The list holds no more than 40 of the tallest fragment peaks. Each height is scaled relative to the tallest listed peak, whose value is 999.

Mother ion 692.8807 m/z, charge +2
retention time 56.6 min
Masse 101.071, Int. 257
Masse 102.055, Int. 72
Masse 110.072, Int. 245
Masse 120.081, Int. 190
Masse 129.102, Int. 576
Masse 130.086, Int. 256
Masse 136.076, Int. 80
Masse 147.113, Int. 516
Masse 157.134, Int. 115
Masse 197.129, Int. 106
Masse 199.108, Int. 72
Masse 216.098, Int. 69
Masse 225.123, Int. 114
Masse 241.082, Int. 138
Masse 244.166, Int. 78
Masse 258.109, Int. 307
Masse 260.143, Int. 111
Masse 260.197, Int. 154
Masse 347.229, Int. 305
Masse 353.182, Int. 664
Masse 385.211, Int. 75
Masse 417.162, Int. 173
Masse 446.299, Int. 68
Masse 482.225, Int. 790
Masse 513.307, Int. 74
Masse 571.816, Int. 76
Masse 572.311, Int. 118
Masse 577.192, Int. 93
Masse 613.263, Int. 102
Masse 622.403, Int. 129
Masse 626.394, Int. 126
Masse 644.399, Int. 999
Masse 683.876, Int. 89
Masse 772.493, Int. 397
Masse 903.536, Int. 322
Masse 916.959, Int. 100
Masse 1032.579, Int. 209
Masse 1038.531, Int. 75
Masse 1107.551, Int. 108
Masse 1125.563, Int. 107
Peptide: (-17.03)-QLQEMKPTVSLK (prob. 0.99)
Modifications: cyclisation to pyroglutamate on the N-terminus
Molecular formula: C61H105N15O19S
Calculated mass: 1383.7432 Da
Matched intensity: 83%
Bond coverage: 9 of 11
Peak labels: 101.071 -> imm. Q, 102.055 -> imm. E, 129.102 -> y1-H2O, 130.086 -> y1-NH3, 147.113 -> y1, 197.129 -> a2, 199.108 -> internal PT, 225.123 -> b2, 258.109 -> internal QE, 260.143 -> internal MK, 260.197 -> y2, 347.229 -> y3, 353.182 -> b3, 385.211 -> internal PTVS, 446.299 -> y4, 482.225 -> b4, 571.816 -> y10-H2O++, 572.311 -> y10-NH3++, 613.263 -> b5, 626.394 -> y6-H2O, 644.399 -> y6, 683.876 -> prec-H2O++, 772.493 -> y7, 903.536 -> y8, 1032.579 -> y9, 1038.531 -> b9, 1107.551 -> b10-H2O, 1125.563 -> b10

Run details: The biological source of the sample is Homo sapiens. Experimental condition: strain: U2OS; treatment: untreated; time: 0 h; extract: His10-SUMO-2 conjugate purification (denaturing). The digestion used trypsin. MS/MS fragmentation: HCD.